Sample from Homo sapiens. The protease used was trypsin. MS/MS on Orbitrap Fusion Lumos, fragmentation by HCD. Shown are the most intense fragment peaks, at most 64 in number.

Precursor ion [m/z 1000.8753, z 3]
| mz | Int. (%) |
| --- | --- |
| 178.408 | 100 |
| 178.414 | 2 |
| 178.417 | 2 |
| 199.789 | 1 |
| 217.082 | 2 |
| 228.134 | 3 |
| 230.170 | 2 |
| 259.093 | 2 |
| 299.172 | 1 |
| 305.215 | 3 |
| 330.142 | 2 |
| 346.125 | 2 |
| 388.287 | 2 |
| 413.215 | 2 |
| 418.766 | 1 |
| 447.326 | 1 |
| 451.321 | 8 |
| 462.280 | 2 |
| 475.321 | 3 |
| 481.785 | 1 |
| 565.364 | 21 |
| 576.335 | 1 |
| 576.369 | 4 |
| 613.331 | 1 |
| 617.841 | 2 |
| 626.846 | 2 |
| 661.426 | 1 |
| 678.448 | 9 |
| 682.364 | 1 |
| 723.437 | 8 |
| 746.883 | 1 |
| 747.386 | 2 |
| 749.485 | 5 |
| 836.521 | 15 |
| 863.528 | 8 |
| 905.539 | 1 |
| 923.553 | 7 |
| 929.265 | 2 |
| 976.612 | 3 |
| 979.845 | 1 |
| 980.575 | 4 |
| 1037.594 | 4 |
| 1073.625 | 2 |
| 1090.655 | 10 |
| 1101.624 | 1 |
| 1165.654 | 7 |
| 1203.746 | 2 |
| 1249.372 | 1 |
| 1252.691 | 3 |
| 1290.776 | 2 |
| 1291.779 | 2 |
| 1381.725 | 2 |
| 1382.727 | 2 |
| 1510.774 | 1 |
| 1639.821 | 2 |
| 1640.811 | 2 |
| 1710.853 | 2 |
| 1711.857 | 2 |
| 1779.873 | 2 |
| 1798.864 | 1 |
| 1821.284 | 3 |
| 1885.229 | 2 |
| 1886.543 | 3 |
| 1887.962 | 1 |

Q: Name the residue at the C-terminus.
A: K = lysine.

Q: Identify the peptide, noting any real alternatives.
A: [+304.2071]-GITFLSGGQSEEEASINLNAINK[+304.2071] [secure, 99%]

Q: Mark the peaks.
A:
y2 565.364
b5 836.521
y7 1090.655
y3 678.448
y5 863.528
b4 723.437
y1 451.321
b6 923.553
b9 1165.654
y4 749.485
b3 576.369
b8 1037.594
b7 980.575
y6 976.612
b2 475.321
internal-IN 228.134
b10 1252.691
whole tag 305.215
b13 M+1 1640.811
b11 M+1 1382.727
b14 M+1 1711.857
b11 1381.725
b13 1639.821
internal-SGGQ 330.142
internal-SE 217.082
b14 1710.853
internal-SEE 346.125
y9 M+1 1291.779
internal-EE 259.093
y7-NH3 1073.625
y8 1203.746
internal-NLNA 413.215
b15-H2O 1779.873
y9 1290.776
b12 1510.774
internal-LNA 299.172
b6-H2O 905.539
y3-NH3 661.426
a2 447.326